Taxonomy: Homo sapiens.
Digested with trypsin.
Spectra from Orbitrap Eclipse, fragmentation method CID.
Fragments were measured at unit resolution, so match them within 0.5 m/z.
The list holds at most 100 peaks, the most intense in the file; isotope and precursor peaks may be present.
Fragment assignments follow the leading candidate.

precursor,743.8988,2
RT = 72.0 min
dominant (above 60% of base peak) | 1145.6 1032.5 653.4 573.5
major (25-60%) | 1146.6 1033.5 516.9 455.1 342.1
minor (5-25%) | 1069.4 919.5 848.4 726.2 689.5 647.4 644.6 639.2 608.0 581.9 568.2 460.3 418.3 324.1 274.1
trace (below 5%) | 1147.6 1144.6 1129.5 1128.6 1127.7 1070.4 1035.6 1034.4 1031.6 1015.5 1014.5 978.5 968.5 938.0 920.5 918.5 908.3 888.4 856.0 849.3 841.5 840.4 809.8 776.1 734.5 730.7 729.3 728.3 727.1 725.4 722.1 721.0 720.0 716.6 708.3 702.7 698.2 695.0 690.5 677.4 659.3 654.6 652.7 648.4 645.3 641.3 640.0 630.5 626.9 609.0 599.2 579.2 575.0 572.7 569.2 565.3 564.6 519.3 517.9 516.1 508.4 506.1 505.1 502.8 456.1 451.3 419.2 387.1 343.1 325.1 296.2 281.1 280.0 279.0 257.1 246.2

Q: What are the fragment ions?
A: 342.1 (y2), 455.1 (y3), 568.2 (y4), 639.2 (y5), 840.4 (y7), 1069.4 (y9), 418.3 (b1), 519.3 (b2), 647.4 (b3), 734.5 (b4), 848.4 (b5), 919.5 (b6), 1032.5 (b7), 1145.6 (b8), 419.2 (b1 isotope), 456.1 (y3 isotope), 569.2 (y4 isotope), 648.4 (b3 isotope), 841.5 (y7 isotope), 849.3 (b5 isotope), 920.5 (b6 isotope), 1033.5 (b7 isotope), 1070.4 (y9 isotope), 1146.6 (b8 isotope)

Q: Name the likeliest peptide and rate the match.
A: [TMTpro]-ITQSNAILC[Carbamidomethyl]Y
Estimated confidence: 0.99